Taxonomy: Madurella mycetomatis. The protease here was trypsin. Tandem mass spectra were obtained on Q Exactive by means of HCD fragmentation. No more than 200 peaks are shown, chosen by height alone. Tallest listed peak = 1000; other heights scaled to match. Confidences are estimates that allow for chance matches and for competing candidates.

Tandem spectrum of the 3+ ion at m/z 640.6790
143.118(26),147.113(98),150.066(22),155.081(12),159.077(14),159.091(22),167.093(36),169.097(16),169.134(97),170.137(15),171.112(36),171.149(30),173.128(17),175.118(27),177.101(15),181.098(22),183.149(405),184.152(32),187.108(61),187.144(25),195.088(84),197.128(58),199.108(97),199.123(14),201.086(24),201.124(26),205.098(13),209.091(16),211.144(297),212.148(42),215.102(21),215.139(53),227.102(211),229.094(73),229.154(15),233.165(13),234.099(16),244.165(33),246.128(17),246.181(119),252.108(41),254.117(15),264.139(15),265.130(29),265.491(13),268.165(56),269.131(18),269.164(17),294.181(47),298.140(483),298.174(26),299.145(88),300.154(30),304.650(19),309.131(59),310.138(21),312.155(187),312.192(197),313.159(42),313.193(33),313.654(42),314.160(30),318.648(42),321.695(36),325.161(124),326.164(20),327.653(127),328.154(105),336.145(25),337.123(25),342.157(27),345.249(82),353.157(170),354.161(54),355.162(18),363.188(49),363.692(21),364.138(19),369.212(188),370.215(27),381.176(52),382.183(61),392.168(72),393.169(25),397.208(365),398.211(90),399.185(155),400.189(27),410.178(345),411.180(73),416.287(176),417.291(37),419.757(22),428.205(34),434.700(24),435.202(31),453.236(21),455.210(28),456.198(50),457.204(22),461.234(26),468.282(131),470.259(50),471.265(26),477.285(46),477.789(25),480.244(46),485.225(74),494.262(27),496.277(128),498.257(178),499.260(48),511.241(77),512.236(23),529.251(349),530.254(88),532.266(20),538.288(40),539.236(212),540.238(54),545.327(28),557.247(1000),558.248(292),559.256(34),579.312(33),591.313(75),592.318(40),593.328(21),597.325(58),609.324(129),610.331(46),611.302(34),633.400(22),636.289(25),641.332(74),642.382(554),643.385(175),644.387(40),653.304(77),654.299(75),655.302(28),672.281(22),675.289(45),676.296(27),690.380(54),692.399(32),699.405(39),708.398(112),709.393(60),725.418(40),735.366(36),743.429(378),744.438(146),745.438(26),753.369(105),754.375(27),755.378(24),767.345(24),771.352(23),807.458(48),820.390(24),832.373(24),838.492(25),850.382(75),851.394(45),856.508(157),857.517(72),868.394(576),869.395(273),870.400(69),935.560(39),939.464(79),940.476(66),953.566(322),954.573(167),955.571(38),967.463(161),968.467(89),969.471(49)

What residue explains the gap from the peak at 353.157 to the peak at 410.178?
The interval measures 57.021 and matches glycine (G), residue mass 57.021.

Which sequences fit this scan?
  TGGHGFPVDVPLTPEAVVK 99%

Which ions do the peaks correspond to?
147.113: y1 | 246.181: y2 | 345.249: y3 | 173.128: y3++ | 416.287: y4 | 545.327: y5 | 642.382: y6 | 321.695: y6++ | 743.429: y7 | 856.508: y8 | 953.566: y9 | 477.285: y9++ | 159.077: b2 | 353.157: b4 | 410.178: b5 | 557.247: b6 | 327.653: b7++ | 753.369: b8 | 868.394: b9 | 434.700: b9++ | 967.463: b10 | 229.154: y2-NH3 | 725.418: y7-H2O | 419.757: y8-H2O++ | 935.560: y9-H2O | 468.282: y9-H2O++ | 392.168: b5-H2O | 539.236: b6-H2O | 636.289: b7-H2O | 318.648: b7-H2O++ | 850.382: b9-H2O | 325.161: a4 | 382.183: a5 | 529.251: a6 | 939.464: a10 | 143.118: internal AV-CO | 167.093: internal GH-CO | 169.134: internal PV-CO | 171.112: internal AV | 177.101: internal GF-CO | 181.098: internal TP-H2O | 183.149: internal PL-CO | 187.108: internal VD-CO | 187.144: internal LT-CO | 195.088: internal GH | 197.128: internal PV | 199.108: internal TP | 201.086: internal EA | 205.098: internal GF | 209.091: internal PE-H2O | 211.144: internal PL | 215.102: internal VD | 215.139: internal LT | 227.102: internal PE | 252.108: internal GGH | 294.181: internal PLT-H2O | 298.140: internal PEA | 300.154: internal EAV | 309.131: internal GGHG | 312.155: internal PVD | 312.192: internal PLT | 342.157: internal HGF | 397.208: internal PEAV | 399.185: internal TPEA | 496.277: internal PEAVV | 538.288: internal PLTPE | 609.324: internal PLTPEA | 170.137: internal PV-CO isotope | 184.152: internal PL-CO isotope | 212.148: internal PL isotope | 299.145: internal PEA isotope | 313.159: internal PVD isotope | 313.193: internal PLT isotope | 326.164: a4 isotope | 328.154: b7++ isotope | 354.161: b4 isotope | 355.162: b4 2nd isotope | 393.169: b5-H2O isotope | 398.211: internal PEAV isotope | 400.189: internal TPEA isotope | 411.180: b5 isotope | 417.291: y4 isotope | 477.789: y9++ isotope | 530.254: a6 isotope | 540.238: b6-H2O isotope | 558.248: b6 isotope | 559.256: b6 2nd isotope | 610.331: internal PLTPEA isotope | 643.385: y6 isotope | 644.387: y6 2nd isotope | 744.438: y7 isotope | 745.438: y7 2nd isotope | 754.375: b8 isotope | 755.378: b8 2nd isotope | 857.517: y8 isotope | 869.395: b9 isotope | 870.400: b9 2nd isotope | 940.476: a10 isotope | 954.573: y9 isotope | 955.571: y9 2nd isotope | 968.467: b10 isotope | 969.471: b10 2nd isotope

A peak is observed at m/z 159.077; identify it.
m/z 159.077: b2, the first 2 residues (TG), charge 1+.

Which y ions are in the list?
y1, y2, y3, y4, y5, y6, y7, y8 and y9.